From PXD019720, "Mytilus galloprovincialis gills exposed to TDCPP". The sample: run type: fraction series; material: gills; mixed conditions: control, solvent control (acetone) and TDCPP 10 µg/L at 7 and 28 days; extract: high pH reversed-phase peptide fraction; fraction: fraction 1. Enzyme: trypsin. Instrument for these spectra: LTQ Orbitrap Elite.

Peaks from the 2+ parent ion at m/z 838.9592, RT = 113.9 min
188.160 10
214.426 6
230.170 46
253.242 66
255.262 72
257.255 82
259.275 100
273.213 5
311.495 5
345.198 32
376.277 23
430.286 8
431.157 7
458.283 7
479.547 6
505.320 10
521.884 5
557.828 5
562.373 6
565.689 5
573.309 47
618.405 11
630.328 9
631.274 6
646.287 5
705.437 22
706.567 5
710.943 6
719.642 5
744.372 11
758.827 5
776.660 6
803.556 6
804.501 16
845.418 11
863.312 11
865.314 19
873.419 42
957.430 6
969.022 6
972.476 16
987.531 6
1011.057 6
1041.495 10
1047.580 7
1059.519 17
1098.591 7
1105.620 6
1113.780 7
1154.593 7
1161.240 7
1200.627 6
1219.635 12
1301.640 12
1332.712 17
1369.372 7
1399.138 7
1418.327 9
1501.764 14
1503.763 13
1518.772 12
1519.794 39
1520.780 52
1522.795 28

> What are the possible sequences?
- [+229.1629]-DIDGNEVSLEK[+229.1629], 0.99

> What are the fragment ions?
376.277: y1; 505.320: y2; 618.405: y3; 705.437: y4; 804.501: y5; 1047.580: y7; 1219.635: y9; 1332.712: y10; 345.198: b1; 458.283: b2; 573.309: b3; 630.328: b4; 744.372: b5; 873.419: b6; 972.476: b7; 1059.519: b8; 1301.640: b10; 1041.495: b8-H2O; 1154.593: b9-H2O; 430.286: a2; 845.418: a6; 230.170: whole tag